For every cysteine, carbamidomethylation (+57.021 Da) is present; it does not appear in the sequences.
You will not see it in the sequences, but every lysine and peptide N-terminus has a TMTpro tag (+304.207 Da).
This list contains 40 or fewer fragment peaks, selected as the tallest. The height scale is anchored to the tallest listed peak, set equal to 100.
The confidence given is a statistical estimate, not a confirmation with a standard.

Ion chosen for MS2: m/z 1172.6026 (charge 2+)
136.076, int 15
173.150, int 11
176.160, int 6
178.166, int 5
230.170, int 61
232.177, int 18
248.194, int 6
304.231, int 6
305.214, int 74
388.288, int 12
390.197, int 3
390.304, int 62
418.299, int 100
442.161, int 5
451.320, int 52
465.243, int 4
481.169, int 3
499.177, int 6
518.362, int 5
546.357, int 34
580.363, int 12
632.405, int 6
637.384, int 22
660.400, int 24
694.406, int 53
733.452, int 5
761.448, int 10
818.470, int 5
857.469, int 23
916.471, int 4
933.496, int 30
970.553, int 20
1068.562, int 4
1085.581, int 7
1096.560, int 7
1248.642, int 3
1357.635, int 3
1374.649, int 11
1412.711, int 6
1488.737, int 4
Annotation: {"418.299": "b(1)", "305.214": "tag ion", "390.304": "a(1)", "694.406": "y(4)", "451.320": "y(1)", "546.357": "b(2)", "933.496": "b(6)", "660.400": "b(3)", "857.469": "y(5)", "637.384": "y(3)", "970.553": "y(6)", "136.076": "immonium Y", "580.363": "y(2)", "1374.649": "b(9)", "761.448": "b(4)", "1096.560": "b(7)", "1085.581": "y(7)", "632.405": "a(3)", "518.362": "a(2)", "733.452": "a(4)", "442.161": "DYY internal", "818.470": "b(5)", "1068.562": "y(7)-17", "916.471": "b(6)-17", "1248.642": "y(8)", "1357.635": "b(9)-17"}
Leading candidate: IQNTGDYYDLYGGEK
Probability: 99%
Elemental formula: C93[13C]14H160N20[15N]4O34
Monoisotopic mass: 2343.1880 Da
Mass error: +1.1 ppm
Matched intensity: 80%
Bonds covered: 14 of 14
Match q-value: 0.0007
Protein match: Tyrosine-protein phosphatase non-receptor type 11 (PTPN11, Q06124)
Protein positions: 56-70
Order not shown by the fragments: none

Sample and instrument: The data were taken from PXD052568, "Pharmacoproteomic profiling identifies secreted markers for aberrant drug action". The specimen is from Homo sapiens. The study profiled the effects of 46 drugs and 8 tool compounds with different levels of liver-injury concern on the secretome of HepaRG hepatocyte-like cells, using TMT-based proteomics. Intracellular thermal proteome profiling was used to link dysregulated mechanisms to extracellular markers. Sample conditions: strain: HepaRG. The digest was prepared with trypsin.